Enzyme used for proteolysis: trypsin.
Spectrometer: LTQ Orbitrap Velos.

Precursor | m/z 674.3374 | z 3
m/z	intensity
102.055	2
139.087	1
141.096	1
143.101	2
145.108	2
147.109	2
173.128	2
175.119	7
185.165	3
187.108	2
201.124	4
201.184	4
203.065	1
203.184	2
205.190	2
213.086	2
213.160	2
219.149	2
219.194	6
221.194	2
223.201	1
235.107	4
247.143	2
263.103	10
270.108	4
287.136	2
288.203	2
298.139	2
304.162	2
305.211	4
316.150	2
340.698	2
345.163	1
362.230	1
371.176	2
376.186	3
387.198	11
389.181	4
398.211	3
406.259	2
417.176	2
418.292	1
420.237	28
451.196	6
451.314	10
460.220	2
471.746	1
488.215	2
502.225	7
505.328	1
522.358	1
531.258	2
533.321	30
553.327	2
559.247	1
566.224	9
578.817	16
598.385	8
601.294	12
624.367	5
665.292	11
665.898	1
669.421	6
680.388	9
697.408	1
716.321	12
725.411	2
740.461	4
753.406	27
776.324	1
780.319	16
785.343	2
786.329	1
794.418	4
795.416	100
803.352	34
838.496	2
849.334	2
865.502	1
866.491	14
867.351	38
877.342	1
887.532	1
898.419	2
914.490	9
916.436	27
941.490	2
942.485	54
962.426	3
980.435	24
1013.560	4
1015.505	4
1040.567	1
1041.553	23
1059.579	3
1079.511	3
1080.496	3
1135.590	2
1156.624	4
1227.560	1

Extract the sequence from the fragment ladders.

Precursor m/z 674.3374 at 3+ works out to 2019.990 Da neutral mass.

y-ion series, C-terminus onward, starting at 19.018 (water plus a proton):
y1 175.119: +156.101 = R
y2 304.162: +129.043 = E
y3 451.196: +147.034 = M(+15.99)
y4 566.224: +115.028 = D
y5 665.292: +99.068 = V
y6 780.319: +115.027 = D
y7 867.351: +87.032 = S
y8 980.435: +113.084 = L/I
y9 1079.511: +99.076 = V
From the end of the y ladder to the whole peptide (MH+): 941.49 = residues not identified by this step

From a start of one proton (1.007), the b ions read from the N-terminal end:
b1 420.237: +419.230 = D with the terminal +304.21
b2 533.321: +113.084 = L/I
b3 680.388: +147.067 = F
b4 795.416: +115.028 = D
b5 942.485: +147.069 = F
b6 1041.553: +99.068 = V

matched_peptide = [iTRAQ8plex]-DIFDFVLSDVDM[Oxidation]ER; calculated_mass = 2019.977 Da. The steps do not tell L from I, so the letters chosen there are not shown by the ladders.

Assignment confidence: very strong, 99%
What each peak is:
b_4 795.416
b_5 942.485
y_7 867.351
y_7-64 803.352
b_2 533.321
b_1 420.237
y_8-64 916.436
y_8 980.435
b_6 1041.553
y_6 780.319
y_6-64 716.321
y_5-64 601.294
y_5 665.292
y_3-64 387.198
int. FD 263.103
y_4 566.224
a_5 914.490
b_3 680.388
y_1 175.119
y_4-64 502.225
y_3 451.196
y_9-64 1015.505
int. LS 201.124
cleaved tag 305.211
int. FD-28 235.107
a_6 1013.560
y_8-18 962.426
y_9 1079.511
int. IFD 376.186
int. VL-28 185.165
int. LS-28 173.128
y_7-18 849.334
int. VL 213.160
int. FV-28 219.149
int. LSD 316.150
y_2 304.162
int. FV 247.143
immonium E 102.055
y_2-17 287.136
int. LSD-18 298.139
a_2 505.328
int. SD 203.065